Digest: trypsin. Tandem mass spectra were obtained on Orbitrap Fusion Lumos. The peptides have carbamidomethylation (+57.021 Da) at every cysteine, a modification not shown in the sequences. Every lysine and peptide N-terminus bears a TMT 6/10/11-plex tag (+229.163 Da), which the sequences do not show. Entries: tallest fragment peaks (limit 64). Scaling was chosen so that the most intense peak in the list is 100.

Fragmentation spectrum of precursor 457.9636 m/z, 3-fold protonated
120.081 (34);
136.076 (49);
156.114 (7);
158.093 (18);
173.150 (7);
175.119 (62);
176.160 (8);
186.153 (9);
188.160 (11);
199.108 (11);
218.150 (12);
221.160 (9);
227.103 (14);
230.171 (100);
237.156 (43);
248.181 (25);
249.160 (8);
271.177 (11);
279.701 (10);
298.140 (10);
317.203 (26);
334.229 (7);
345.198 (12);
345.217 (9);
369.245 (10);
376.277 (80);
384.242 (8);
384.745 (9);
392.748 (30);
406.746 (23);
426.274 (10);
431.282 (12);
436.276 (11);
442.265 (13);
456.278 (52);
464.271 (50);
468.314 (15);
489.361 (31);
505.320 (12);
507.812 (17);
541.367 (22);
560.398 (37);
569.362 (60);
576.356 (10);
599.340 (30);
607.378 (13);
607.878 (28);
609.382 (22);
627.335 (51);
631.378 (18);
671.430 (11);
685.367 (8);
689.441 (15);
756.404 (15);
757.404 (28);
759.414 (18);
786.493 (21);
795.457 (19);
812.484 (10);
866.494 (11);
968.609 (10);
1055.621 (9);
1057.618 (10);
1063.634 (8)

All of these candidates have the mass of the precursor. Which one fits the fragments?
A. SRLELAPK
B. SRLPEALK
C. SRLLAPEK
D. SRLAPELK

Candidate B. b and y ion matches: 4 for A, 10 for B, 5 for C and 6 for D.

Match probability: 99%
Ions assigned:
ion	m/z
whole tag	230.17
b2++	237.16
PEA internal	298.14
b1+	317.20
y1+	376.28
y5-H2O++	384.75
b5++	406.75
b6++	442.27
b2-NH3+	456.28
y2+	489.36
y3+	560.40
b3-NH3+	569.36
y4-H2O+	671.43
y4+	689.44
y5+	786.49
b5-NH3+	795.46
b5+	812.48
b6-NH3+	866.49